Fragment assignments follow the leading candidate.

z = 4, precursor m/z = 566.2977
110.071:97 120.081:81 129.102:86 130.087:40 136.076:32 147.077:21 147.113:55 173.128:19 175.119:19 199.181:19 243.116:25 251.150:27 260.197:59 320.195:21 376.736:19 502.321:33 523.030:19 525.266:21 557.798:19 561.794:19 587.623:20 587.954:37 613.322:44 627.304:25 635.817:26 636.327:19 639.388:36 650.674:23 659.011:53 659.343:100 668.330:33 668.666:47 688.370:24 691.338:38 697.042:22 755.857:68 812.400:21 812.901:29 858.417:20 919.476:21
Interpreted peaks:
110.071	imm(H)
120.081	imm(F)
129.102	y1-H2O
130.087	y1-NH3
136.076	imm(Y)
147.077	a2
147.113	y1
251.150	internal LH
260.197	y2
320.195	y5 2+
376.736	y6 2+
502.321	y4
525.266	b9 2+
561.794	parent-H2O 4+
587.623	b15 3+
587.954	b15 3+ isotope
613.322	y15 3+
627.304	b11 2+
639.388	y5
659.011	y16 3+
659.343	y16 3+ isotope
668.330	b17 3+
668.666	b17 3+ isotope
691.338	b12 2+
755.857	b13 2+
812.400	b14 2+
812.901	b14 2+ isotope
919.476	y15 2+
Ranked matches:
#1 SSLHYRFSAFGQELHLELK	0.99
Mods: none; Monoisotopic mass: 2261.1593 Da; Mass error: +1.1 ppm; Explained intensity: 82%; Cleavages seen: 10 of 18; Precursor neutral mass: 2261.162 Da; Residues the ladder does not order: S1-L3, Y5-A9, F10-G11, L16-E17

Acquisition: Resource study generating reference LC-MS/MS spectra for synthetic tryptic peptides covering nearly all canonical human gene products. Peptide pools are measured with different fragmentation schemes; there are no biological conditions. Sample conditions: run type: standard. Dissociation method: HCD. The sample consists of synthetic peptides.